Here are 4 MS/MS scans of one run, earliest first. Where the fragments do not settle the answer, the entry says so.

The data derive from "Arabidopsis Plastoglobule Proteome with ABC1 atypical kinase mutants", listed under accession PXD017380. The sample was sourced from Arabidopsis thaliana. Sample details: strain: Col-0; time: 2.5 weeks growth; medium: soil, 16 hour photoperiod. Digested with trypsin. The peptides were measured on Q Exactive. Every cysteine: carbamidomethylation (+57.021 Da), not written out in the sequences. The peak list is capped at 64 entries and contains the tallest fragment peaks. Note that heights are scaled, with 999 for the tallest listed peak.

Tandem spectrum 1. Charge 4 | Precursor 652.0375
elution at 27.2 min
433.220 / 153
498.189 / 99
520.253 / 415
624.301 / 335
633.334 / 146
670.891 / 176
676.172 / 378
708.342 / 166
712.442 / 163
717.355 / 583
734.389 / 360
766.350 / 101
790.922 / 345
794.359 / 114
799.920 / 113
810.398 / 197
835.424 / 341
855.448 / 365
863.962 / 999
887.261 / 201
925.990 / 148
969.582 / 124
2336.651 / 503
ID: no reliable match

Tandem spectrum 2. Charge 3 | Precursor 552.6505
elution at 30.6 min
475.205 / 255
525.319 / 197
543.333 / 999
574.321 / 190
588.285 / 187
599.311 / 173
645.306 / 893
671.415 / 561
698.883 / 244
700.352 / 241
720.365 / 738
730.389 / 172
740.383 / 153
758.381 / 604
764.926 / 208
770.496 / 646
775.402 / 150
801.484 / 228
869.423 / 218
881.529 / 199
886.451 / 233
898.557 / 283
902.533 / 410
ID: KACDLGLQVKPWIK (0.99)
Bonds covered: 7 of 13
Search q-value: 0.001
Order not shown by the fragments: K1-D4, V9-K10, P11-W12, I13-K14
Ion assignments:
y4+	543.33
b6+	645.31
y6+	770.50
y7+	898.56
b4+	475.21
b12++	698.88
b8+	886.45
b8-NH3+	869.42
y7-NH3+	881.53
y4-H2O+	525.32
b5+	588.29
b7-H2O+	740.38

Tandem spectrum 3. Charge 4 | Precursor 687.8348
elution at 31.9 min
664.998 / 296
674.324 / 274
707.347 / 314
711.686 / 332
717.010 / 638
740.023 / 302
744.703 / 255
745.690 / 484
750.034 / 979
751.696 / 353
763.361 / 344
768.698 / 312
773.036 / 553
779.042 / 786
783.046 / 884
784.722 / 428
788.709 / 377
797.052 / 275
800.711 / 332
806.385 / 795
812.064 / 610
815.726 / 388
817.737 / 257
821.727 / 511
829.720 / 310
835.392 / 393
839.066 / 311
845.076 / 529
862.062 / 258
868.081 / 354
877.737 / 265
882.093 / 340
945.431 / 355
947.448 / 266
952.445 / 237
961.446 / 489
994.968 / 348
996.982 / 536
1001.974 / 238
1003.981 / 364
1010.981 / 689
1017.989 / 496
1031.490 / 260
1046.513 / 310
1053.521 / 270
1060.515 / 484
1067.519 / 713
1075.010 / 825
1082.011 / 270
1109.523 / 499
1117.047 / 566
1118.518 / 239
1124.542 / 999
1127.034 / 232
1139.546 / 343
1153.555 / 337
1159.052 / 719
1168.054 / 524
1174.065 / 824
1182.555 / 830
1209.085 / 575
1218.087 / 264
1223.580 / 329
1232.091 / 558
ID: no peptide assigned

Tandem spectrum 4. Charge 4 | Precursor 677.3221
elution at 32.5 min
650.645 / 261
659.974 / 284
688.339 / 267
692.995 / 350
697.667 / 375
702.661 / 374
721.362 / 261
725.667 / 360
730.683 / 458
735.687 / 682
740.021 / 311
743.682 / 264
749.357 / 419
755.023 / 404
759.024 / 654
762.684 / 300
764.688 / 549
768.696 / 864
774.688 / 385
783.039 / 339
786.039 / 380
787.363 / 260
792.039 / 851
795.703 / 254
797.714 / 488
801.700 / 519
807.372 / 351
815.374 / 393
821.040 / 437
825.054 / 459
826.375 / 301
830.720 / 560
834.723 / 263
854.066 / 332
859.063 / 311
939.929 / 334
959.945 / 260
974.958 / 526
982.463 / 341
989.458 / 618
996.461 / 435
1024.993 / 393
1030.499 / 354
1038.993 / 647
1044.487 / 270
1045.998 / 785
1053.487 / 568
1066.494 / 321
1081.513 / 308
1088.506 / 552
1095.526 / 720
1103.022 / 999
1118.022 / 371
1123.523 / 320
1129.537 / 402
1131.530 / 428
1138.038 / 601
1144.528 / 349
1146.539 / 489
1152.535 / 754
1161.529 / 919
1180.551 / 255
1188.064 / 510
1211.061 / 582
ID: unassigned